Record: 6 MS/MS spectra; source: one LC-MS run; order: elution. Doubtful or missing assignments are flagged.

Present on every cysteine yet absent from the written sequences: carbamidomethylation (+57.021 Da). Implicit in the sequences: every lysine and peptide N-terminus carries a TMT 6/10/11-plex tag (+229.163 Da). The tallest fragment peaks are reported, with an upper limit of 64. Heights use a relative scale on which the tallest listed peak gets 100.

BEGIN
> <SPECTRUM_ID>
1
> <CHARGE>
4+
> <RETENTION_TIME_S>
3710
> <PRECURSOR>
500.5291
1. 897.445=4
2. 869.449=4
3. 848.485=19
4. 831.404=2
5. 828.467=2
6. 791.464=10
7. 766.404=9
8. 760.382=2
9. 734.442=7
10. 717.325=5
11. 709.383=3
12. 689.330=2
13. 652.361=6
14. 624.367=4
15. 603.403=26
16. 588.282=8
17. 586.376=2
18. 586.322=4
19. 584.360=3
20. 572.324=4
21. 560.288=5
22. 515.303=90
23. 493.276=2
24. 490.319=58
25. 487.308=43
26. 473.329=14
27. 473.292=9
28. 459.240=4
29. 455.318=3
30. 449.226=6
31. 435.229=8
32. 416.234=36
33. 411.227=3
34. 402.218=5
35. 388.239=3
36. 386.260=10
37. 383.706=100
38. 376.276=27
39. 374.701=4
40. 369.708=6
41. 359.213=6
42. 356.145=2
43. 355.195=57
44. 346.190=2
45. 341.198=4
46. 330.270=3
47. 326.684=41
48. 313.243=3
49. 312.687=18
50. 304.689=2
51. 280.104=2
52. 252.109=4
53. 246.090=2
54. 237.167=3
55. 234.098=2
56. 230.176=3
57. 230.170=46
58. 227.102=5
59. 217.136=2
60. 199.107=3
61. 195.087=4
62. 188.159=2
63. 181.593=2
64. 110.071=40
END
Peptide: GN(deam)GEEPKPEEPK, 85%
Modified residues: deamidation on N2; Cleavages seen: 7 of 11; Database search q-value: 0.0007; Residues the ladder does not order: G1-N2, P6-K7, P8-E10
What each peak is: {"y(1)": 376.28, "y(2)": 473.33, "y(2)++": 237.17, "y(5)": 828.47, "b(2)": 402.22, "b(3)": 459.24, "b(4)": 588.28, "b(5)": 717.33, "b(7)++": 586.32, "y(2)-H2O": 455.32, "y(3)-H2O": 584.36, "a(4)": 560.29, "a(5)": 689.33, "intact tag": 230.17}

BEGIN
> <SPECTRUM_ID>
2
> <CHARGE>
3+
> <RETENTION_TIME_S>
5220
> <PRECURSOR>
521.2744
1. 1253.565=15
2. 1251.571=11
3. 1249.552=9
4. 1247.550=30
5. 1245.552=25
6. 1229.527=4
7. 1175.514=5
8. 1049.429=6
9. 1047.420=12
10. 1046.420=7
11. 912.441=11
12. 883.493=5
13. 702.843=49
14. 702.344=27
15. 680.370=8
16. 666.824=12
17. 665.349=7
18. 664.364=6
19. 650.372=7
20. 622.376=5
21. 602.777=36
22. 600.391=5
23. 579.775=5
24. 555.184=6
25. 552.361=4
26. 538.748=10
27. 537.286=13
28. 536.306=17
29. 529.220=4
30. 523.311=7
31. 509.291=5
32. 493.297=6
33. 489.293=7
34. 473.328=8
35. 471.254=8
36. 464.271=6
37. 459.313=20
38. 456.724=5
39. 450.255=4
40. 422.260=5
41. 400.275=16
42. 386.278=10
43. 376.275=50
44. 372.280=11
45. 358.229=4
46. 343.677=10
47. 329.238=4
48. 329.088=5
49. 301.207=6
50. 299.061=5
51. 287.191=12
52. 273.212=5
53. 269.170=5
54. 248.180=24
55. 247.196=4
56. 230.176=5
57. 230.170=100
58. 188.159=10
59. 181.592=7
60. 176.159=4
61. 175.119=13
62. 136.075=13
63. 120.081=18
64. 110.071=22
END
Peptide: GYSIPECQK plus a sodium ion in place of a proton (+21.982 Da), site not determined, 90%
What each peak is: {"y(1)": 376.28, "y(3)": 664.36, "y(5)": 912.44, "y(5)++": 456.72, "b(1)": 287.19, "b(2)": 450.26, "b(3)": 537.29, "b(4)": 650.37, "a(2)": 422.26, "a(3)": 509.29, "a(4)": 622.38, "immonium Y": 136.08, "intact tag": 230.17}

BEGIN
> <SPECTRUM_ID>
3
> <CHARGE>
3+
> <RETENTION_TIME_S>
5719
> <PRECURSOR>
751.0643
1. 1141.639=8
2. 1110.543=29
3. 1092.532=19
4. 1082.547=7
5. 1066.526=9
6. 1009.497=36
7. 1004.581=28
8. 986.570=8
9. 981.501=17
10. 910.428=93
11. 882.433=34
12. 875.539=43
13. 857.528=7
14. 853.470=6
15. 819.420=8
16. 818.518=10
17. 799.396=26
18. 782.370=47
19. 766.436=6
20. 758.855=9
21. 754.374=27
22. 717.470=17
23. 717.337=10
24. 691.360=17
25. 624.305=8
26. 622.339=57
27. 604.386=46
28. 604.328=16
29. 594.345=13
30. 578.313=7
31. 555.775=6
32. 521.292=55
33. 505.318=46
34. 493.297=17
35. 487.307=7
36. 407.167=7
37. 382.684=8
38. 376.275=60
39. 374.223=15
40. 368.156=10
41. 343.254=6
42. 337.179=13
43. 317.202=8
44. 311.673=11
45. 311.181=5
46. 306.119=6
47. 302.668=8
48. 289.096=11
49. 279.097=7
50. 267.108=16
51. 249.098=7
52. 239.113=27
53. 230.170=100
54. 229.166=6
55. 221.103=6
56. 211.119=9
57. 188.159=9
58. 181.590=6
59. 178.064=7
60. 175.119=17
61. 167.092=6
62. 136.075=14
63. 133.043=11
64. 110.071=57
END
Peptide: SGFTCQVTHEGTIVEK, 99%
Modified residues: only the fixed ones; Cleavages seen: 15 of 15; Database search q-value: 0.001; Residues the ladder does not order: none
What each peak is: {"y(1)": 376.28, "y(2)": 505.32, "y(3)": 604.39, "y(4)": 717.47, "y(5)": 818.52, "y(6)": 875.54, "y(7)": 1004.58, "y(8)": 1141.64, "b(1)": 317.20, "b(2)": 374.22, "b(3)": 521.29, "b(4)": 622.34, "b(5)": 782.37, "b(6)": 910.43, "b(7)": 1009.50, "b(8)": 1110.54, "b(9)++": 624.31, "b(11)++": 717.34, "y(2)-H2O": 487.31, "y(6)-H2O": 857.53, "y(7)-H2O": 986.57, "b(4)-H2O": 604.33, "b(8)-H2O": 1092.53, "b(12)-H2O++": 758.86, "a(3)": 493.30, "a(4)": 594.35, "a(5)": 754.37, "a(6)": 882.43, "a(7)": 981.50, "a(8)": 1082.55, "internal TH-CO": 211.12, "internal TH-H2O": 221.10, "internal TH": 239.11, "internal HE-H2O": 249.10, "internal HE": 267.11, "internal CQ": 289.10, "internal THE": 368.16, "immonium H": 110.07, "immonium C(cam)": 133.04, "intact tag": 230.17}

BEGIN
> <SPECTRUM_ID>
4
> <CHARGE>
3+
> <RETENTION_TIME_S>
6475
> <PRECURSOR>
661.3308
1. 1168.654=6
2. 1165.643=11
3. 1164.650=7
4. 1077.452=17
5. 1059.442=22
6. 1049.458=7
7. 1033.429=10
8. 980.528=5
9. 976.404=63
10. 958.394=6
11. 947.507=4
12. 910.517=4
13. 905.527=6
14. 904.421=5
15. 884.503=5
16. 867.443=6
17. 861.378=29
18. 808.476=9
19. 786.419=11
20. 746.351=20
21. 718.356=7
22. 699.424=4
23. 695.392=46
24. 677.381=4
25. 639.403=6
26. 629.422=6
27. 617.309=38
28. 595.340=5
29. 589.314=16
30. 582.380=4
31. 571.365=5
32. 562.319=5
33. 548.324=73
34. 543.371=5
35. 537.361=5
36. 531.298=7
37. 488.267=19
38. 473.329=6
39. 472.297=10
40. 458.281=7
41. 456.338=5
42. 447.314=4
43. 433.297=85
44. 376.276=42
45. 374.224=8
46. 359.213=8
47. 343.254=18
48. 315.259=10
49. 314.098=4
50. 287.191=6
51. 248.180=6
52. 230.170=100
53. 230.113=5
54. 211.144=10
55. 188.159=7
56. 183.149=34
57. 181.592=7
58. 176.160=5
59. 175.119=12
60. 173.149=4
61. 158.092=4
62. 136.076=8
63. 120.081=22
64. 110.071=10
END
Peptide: GSNEEDDTPLFN(deam)GK, 99%
Modified residues: deamidation on N12; Cleavages seen: 13 of 13; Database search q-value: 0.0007; Residues the ladder does not order: none
What each peak is: {"y(1)": 376.28, "y(2)": 433.30, "y(3)": 548.32, "y(4)": 695.39, "y(5)": 808.48, "y(6)": 905.53, "b(1)": 287.19, "b(2)": 374.22, "b(3)": 488.27, "b(4)": 617.31, "b(5)": 746.35, "b(6)": 861.38, "b(7)": 976.40, "b(8)": 1077.45, "y(3)-NH3": 531.30, "y(4)-H2O": 677.38, "b(7)-H2O": 958.39, "b(8)-H2O": 1059.44, "a(4)": 589.31, "a(5)": 718.36, "a(8)": 1049.46, "internal PL-CO": 183.15, "internal PL": 211.14, "immonium F": 120.08, "intact tag": 230.17}

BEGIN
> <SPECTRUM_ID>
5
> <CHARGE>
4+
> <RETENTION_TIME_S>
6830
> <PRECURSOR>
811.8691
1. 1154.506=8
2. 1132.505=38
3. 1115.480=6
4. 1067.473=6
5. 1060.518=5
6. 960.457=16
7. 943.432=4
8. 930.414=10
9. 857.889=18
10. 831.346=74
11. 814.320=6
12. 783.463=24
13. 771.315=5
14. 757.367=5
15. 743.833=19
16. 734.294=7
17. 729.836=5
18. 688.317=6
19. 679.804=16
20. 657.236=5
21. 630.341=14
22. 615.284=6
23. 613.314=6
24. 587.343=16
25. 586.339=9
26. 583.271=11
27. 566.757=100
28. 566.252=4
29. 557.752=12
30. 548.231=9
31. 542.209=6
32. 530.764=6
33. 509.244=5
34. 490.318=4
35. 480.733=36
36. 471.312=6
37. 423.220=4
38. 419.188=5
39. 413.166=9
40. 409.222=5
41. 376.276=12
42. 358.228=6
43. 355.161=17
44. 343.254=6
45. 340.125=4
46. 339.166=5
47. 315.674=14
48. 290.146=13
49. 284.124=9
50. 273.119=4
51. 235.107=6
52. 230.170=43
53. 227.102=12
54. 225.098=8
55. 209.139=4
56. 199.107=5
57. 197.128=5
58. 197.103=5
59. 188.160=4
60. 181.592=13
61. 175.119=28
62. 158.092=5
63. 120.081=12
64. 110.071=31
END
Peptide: REDGSADGDPEQIDFIDSHVPGEEEDR as its M+1 isotope, 99%
Modified residues: only the fixed ones; Cleavages seen: 18 of 26; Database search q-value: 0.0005; Residues the ladder does not order: R1-D3, G4-A6, I13-D14, F15-D17, G22-E23
What each peak is: {"y(1)": 175.12, "y(2)": 290.15, "y(3)": 419.19, "y(4)": 548.23, "y(6)": 734.29, "y(7)": 831.35, "y(8)": 930.41, "y(9)": 1067.47, "y(10)": 1154.51, "y(16)++": 943.43, "b(3)": 630.34, "b(3)++": 315.67, "b(6)++": 423.22, "b(7)": 960.46, "b(7)++": 480.73, "b(8)++": 509.24, "b(9)": 1132.51, "b(9)++": 566.76, "b(10)++": 615.28, "b(11)++": 679.80, "b(12)++": 743.83, "b(14)++": 857.89, "y(1)-NH3": 158.09, "y(2)-NH3": 273.12, "y(7)-NH3": 814.32, "b(3)-NH3": 613.31, "b(5)-NH3": 757.37, "b(9)-NH3": 1115.48, "b(9)-H2O++": 557.75, "internal SH-CO": 197.10, "internal VP": 197.13, "internal PE-CO": 199.11, "internal SH": 225.10, "internal PE": 227.10, "internal PGE": 284.12, "internal DSH": 340.13, "internal PEQ": 355.16, "internal PGEE": 413.17, "internal PGEEE": 542.21, "internal PEQID": 583.27, "internal PGEEED": 657.24, "immonium H": 110.07, "immonium F": 120.08, "intact tag": 230.17}

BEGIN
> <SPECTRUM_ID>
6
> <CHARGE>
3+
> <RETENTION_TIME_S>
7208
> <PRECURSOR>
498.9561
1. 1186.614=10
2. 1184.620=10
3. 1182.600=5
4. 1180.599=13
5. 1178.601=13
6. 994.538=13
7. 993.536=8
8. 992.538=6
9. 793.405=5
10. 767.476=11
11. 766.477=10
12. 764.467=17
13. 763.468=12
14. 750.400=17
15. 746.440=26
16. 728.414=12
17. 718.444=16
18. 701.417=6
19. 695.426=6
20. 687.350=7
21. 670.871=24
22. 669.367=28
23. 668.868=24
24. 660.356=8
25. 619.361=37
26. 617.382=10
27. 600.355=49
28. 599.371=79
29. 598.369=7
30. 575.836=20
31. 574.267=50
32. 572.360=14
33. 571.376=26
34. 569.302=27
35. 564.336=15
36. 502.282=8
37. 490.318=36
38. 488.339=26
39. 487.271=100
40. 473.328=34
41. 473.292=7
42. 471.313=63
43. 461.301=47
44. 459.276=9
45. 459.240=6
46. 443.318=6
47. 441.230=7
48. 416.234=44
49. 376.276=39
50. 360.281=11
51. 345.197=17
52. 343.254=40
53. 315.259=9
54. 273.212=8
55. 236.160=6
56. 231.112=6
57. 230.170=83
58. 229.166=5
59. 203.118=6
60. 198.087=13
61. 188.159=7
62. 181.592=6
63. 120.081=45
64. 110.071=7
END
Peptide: not identified

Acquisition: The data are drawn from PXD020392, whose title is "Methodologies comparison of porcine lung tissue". The sample derives from Sus scrofa domesticus. Experimental condition: material: lung tissue; tmt mix: control and hydrogen sulfide inhalation lung samples; fraction: fraction 4. The peptides result from digestion with trypsin. Instrument = Orbitrap Fusion Lumos; fragmentation = HCD.